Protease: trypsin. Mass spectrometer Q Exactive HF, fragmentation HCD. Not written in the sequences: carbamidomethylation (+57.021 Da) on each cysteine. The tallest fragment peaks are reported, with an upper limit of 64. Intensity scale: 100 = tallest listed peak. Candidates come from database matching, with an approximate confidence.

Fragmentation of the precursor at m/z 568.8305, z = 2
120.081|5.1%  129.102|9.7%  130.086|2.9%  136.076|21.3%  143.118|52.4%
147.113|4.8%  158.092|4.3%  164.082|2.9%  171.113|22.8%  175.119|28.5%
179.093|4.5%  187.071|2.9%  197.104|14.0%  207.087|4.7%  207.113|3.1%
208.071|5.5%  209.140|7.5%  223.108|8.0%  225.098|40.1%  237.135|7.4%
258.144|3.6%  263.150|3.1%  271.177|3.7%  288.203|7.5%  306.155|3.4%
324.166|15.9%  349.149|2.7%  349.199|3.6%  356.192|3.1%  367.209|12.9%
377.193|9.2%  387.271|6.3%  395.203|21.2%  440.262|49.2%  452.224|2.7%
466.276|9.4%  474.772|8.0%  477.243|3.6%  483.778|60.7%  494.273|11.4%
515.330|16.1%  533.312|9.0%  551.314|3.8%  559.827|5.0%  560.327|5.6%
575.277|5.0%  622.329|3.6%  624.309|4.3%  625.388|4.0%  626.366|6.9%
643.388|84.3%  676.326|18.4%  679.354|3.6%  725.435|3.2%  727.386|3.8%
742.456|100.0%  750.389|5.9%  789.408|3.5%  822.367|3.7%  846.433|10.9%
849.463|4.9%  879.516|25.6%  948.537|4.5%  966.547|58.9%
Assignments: 175.119 (y1 +R) | 288.203 (y2 +L) | 387.271 (y3 +V) | 515.330 (y4 +Q) | 643.388 (y5 +Q) | 742.456 (y6 +V) | 879.516 (y7 +H) | 440.262 (y7++) | 966.547 (y8 +S) | 483.778 (y8++) | 533.312 (y9++ +V) | 171.113 (b2 +AV) | 258.144 (b3 +S) | 395.203 (b4 +H) | 494.273 (b5 +V) | 622.329 (b6 +Q) | 750.389 (b7 +Q) | 849.463 (b8 +V) | 158.092 (y1-NH3) | 271.177 (y2-NH3) | 626.366 (y5-NH3) | 725.435 (y6-NH3) | 948.537 (y8-H2O) | 474.772 (y8-H2O++) | 377.193 (b4-H2O) | 143.118 (a2) | 367.209 (a4) | 466.276 (a5) | 559.827 (precursor-H2O++) | 197.104 (internal SH-CO) | 207.087 (internal SH-H2O) | 209.140 (internal HV-CO) | 225.098 (internal SH) | 237.135 (internal HV) | 306.155 (internal VSH-H2O) | 324.166 (internal VSH) | 356.192 (internal VQQ) | 452.224 (internal SHVQ) | 560.327 (precursor-H2O++ isotope)
Match: AVSHVQQVLR
Confidence: 99%
Chemical formula: C49H85N17O14
Monoisotopic mass: 1135.6462 Da
Precursor mass error: +0.2 ppm
Matched intensity: 84%
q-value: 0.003
Measured neutral mass: 1135.646 Da
Peptide ends: one end was not made by the enzyme